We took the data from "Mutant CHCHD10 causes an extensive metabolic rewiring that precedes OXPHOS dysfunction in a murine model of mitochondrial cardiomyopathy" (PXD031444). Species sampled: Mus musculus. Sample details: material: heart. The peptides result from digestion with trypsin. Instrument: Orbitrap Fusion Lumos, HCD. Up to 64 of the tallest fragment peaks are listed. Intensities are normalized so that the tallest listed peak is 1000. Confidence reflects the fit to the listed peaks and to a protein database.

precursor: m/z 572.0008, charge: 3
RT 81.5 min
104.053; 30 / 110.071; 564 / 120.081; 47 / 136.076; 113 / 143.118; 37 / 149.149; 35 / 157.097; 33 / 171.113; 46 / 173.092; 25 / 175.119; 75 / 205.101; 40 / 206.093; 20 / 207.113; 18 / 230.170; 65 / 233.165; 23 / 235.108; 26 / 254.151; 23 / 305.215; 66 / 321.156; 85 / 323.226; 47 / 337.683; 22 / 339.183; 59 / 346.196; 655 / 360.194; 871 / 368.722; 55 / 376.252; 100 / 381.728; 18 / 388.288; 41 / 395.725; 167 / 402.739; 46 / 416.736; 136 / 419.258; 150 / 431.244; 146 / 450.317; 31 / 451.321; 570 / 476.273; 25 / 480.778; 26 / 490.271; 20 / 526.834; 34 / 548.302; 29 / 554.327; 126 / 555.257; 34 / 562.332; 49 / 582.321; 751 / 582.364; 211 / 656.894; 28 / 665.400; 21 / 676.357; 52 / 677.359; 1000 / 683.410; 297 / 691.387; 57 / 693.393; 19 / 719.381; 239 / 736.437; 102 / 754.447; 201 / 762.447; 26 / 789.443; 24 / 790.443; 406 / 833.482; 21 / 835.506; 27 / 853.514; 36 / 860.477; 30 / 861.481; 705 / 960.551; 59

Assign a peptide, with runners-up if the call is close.
#1 [+304.2071]-AWDIAVATMK[+304.2071] (confident, 99%)

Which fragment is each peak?
b3 = 677.359, b5 = 861.481, y1 = 451.321, b4 = 790.443, y3 = 683.410, y2 = 582.364, y4 = 754.447, y4-H2O = 736.437, b1 = 376.252, cleaved tag = 305.215, b6 = 960.551, y4-H2O 2+ = 368.722, b2 = 562.332, internal-AV = 171.113, internal-AV-CO = 143.118, y5 = 853.514, immonium M = 104.053, y5-H2O = 835.506, a4 = 762.447, internal-AT = 173.092, a5 = 833.482, y3-H2O = 665.400

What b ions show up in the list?
b1, b2, b3, b4, b5 and b6.

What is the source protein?
Peptidyl-prolyl cis-trans isomerase FKBP4 (Fkbp4, P30416), residues 89 to 98.

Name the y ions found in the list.
y1, y2, y3, y4 and y5.